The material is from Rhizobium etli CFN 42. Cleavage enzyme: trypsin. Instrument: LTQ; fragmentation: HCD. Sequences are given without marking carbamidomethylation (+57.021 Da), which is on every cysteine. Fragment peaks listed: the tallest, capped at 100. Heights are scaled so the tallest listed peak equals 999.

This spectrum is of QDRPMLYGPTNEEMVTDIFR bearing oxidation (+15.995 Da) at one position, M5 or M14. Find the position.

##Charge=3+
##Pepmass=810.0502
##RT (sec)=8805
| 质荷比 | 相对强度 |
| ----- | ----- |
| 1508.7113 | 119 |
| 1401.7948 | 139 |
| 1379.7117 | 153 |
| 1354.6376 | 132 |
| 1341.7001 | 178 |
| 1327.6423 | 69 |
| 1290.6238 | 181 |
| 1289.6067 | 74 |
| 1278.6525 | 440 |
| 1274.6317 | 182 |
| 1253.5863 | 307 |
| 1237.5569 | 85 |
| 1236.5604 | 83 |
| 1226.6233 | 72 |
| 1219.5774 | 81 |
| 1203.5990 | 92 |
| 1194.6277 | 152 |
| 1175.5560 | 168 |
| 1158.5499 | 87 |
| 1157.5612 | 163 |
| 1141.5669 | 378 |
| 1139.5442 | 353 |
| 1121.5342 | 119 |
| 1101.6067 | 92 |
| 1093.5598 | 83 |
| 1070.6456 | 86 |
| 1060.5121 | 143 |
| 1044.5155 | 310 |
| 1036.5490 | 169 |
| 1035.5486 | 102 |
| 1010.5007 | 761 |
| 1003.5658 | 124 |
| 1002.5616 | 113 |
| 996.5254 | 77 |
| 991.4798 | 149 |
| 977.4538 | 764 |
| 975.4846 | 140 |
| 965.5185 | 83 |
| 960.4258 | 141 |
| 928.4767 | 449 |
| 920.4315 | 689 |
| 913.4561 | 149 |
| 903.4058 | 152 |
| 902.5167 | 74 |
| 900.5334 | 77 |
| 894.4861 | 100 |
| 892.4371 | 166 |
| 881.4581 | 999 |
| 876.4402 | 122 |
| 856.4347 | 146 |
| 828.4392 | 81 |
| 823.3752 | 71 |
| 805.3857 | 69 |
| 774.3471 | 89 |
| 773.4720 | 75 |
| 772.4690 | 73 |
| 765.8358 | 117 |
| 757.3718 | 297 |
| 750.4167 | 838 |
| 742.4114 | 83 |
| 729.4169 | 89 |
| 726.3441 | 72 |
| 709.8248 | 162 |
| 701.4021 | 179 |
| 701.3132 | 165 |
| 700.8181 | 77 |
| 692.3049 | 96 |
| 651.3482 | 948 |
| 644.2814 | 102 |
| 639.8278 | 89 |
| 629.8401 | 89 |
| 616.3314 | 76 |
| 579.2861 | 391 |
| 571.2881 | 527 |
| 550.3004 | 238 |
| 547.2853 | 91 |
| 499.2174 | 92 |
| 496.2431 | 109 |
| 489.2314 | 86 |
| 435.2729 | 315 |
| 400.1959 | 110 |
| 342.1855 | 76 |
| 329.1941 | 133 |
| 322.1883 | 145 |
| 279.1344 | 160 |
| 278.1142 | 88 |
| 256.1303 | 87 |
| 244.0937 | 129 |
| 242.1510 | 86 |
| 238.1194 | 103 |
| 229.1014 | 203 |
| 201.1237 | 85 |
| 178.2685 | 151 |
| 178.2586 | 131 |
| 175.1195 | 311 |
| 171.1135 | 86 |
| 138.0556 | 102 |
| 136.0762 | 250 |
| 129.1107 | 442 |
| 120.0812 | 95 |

Position of the modification: M5. Written out: QDRPM(ox)LYGPTNEEMVTDIFR. It is M5, and not M14, that fits y7 at 881.4581, b8 at 977.4538 and y8 at 1010.5007.

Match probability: 99%
Interpreted peaks: 881.4581 y7, 651.3482 y5, 750.4167 y6, 977.4538 b8, 1010.5007 y8, 920.4315 b7, 1139.5442 y9, 435.2729 y3, 175.1195 y1, 1253.5863 y10, 757.3718 b6, 136.0762 Y immonium, 550.3004 y4, 1175.5560 b10, 892.4371 a7, 701.3132 b12-NH3 2+, 709.8248 b12 2+, 903.4058 b7-NH3, 913.4561 b8-CH4SO, 856.4347 b7-CH4SO, 322.1883 y2, 960.4258 b8-NH3, 1354.6376 y11, 244.0937 b2, 1121.5342 y9-H2O, 1508.7113 y13, 765.8358 b13-NH3 2+, 400.1959 b3, 238.1194 GPT-H2O internal, 644.2814 b5, 120.0812 F immonium, 774.3471 b13 2+, 256.1303 GPT internal, 489.2314 b8 2+, 201.1237 VT internal, 1237.5569 y10-NH3 13C, 1236.5604 y10-NH3, 700.8181 b12-H2O 2+, 1289.6067 b11, 726.3441 y12 2+